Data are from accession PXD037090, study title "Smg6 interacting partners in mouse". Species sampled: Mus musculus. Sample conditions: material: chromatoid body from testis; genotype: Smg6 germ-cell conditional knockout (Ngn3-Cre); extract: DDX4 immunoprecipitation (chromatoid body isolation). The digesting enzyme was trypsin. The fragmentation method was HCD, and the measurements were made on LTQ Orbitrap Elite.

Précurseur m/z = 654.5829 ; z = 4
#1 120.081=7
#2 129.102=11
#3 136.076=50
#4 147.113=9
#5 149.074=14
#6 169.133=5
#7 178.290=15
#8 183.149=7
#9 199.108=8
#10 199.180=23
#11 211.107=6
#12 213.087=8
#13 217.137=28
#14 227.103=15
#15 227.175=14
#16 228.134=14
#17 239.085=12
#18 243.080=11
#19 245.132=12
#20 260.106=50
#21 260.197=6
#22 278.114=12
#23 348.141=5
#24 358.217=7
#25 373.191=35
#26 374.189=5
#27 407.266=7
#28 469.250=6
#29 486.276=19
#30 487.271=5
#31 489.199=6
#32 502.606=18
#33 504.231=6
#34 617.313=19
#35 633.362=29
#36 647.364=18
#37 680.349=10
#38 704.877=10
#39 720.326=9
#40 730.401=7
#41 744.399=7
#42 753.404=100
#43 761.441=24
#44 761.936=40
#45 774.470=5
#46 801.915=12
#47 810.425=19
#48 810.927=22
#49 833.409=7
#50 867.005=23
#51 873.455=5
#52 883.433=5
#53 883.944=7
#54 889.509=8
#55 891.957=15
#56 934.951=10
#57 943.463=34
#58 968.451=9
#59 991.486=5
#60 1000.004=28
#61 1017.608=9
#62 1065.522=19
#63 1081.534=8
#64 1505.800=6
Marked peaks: F immonium at 120.081, y(1)-H2O at 129.102, Y immonium at 136.076, y(1) at 147.113, PE-CO internal at 199.108, LI-CO internal at 199.180, PD internal at 213.087, IM-CO internal at 217.137, PE internal at 227.103, LI internal at 227.175, b(2)-NH3 at 243.080, IM internal at 245.132, b(2) at 260.106, y(2) at 260.197, YN internal at 278.114, MLC internal at 348.141, LIM internal at 358.217, b(3) at 373.191, y(3) at 407.266, b(4)-NH3 at 469.250, b(4) at 486.276, PDFE internal at 489.199, y(12)³⁺ at 502.606, b(5) at 617.313, y(5) at 633.362, y(10)²⁺ at 647.364, y(11)²⁺ at 704.877, b(6) at 730.401, y(12)-H2O²⁺ at 744.399, y(12)²⁺ at 753.404, y(13)-NH3²⁺ at 801.915, y(13)²⁺ at 810.425, y(13)²⁺+i at 810.927, b(7) at 833.409, y(7) at 889.509, y(14)²⁺ at 891.957, y(15)-NH3²⁺ at 934.951, y(15)²⁺ at 943.463, y(16)-NH3²⁺ at 991.486, y(16)²⁺ at 1000.004, y(8) at 1017.608, y(17)²⁺ at 1065.522, y(12) at 1505.800
Ranking:
* MQLIMLCYNPDFEKQKPEFLK (high)
Molecular formula: C120H187N27O32S3; Mass error: +1.0 ppm; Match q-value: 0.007; Protein: Glutathione S-transferase Mu 1 (Gstm1, P10649); Protein positions: 109-129; Residues whose order the peaks leave open: M1-Q2, F12-E13, Q15-K16, P17-E18